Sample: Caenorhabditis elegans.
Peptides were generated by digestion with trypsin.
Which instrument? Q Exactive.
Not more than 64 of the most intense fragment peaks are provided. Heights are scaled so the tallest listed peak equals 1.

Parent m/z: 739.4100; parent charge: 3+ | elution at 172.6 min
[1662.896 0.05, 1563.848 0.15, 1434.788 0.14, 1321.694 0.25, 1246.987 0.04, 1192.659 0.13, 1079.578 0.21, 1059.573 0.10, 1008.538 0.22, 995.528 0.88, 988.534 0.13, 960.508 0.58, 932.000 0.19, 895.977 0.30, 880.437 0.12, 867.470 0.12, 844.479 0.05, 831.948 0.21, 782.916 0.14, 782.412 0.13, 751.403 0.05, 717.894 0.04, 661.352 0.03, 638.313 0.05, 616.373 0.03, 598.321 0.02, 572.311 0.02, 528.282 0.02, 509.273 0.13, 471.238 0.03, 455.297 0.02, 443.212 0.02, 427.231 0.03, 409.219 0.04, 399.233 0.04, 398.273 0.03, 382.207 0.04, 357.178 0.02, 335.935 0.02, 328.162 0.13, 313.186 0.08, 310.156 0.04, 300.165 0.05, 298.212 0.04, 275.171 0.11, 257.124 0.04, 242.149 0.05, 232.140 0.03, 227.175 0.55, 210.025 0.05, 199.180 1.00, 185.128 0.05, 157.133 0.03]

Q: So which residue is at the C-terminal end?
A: Lysine (K).

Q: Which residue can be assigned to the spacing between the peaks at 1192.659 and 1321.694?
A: It works out to 129.035, which fits glutamate (E) (residue mass 129.043).

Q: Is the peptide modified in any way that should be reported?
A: No, nothing to report.

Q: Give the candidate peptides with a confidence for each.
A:
1) LLAGAGAVEIELAKEIESFGAK (99%)

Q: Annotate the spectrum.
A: 157.133: internal-LA-CO, 185.128: internal-LA, 199.180: a2, 227.175: b2, 242.149: internal-LAG, 257.124: internal-AGAG, 275.171: y3, 298.212: b3, 313.186: internal-LAGA, 357.178: internal-GAVE, 509.273: y5, 638.313: y6, 661.352: y12++, 717.894: y13++, 751.403: y7, 782.412: y14++, 782.916: y14++ iso1, 831.948: y15++, 867.470: y16++, 880.437: y8, 895.977: y17++, 995.528: y20++, 1008.538: y9, 1079.578: y10, 1192.659: y11, 1321.694: y12, 1434.788: y13, 1563.848: y14, 1662.896: y15

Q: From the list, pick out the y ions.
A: y3, y5, y6, y7, y8, y9, y10, y11, y12, y13, y14, y15, y16, y17 and y20.

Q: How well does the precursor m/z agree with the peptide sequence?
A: We calculate m/z 739.4106, so the error is -0.8 ppm.

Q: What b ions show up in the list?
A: b2 and b3.